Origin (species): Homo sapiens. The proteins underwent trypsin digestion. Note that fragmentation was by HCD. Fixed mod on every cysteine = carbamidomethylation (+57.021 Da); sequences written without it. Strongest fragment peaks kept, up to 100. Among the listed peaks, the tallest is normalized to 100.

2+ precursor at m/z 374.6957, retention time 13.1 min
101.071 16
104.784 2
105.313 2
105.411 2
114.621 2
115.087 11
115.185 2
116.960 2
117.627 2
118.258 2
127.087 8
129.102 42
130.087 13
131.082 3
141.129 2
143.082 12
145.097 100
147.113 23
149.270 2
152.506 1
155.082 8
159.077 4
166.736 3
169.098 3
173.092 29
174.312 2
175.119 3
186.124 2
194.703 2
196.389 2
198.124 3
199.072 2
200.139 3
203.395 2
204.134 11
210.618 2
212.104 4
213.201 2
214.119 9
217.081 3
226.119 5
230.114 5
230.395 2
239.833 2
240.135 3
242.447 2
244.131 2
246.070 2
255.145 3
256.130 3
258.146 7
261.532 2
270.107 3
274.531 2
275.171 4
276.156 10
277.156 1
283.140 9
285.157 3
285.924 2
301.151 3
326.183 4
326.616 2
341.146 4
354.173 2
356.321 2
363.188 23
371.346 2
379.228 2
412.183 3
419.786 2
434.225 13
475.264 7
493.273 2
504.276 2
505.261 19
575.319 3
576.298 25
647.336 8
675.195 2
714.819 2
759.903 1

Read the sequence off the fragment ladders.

At charge 2+, a precursor m/z of 374.6957 gives a neutral mass of 747.377 Da.

y ions: C-terminus first, starting mass water plus a proton (19.018):
y1 147.113: +128.095 = K
y2 276.156: +129.043 = E
y3 363.188: +87.032 = S
y4 434.225: +71.037 = A
y5 505.261: +71.036 = A
y6 576.298: +71.037 = A
y7 647.336: +71.038 = A
Step from the final y ion to the whole peptide (MH+): 101.05 = T

The b series is read from the N-terminus and starts from a proton (1.007):
b2 173.092: +172.085 = possibly A + T (order not shown)
b3 244.131: +71.039 = A

The spectrum is assigned to TAAAASEK, calculated mass 747.376 Da.

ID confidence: near certain
Peaks accounted for: 115.087: AA-CO internal; 129.102: y1-H2O; 130.087: y1-NH3; 131.082: AS-CO internal; 143.082: AA internal; 145.097: a2; 147.113: y1; 155.082: b2-H2O; 159.077: AS internal; 173.092: b2; 199.072: SE-H2O internal; 212.104: AAS-H2O internal; 214.119: AAA internal; 217.081: SE internal; 226.119: b3-H2O; 230.114: AAS internal; 244.131: b3; 258.146: y2-H2O; 276.156: y2; 285.157: AAAA internal; 301.151: AAAS internal; 363.188: y3; 434.225: y4; 505.261: y5; 576.298: y6; 647.336: y7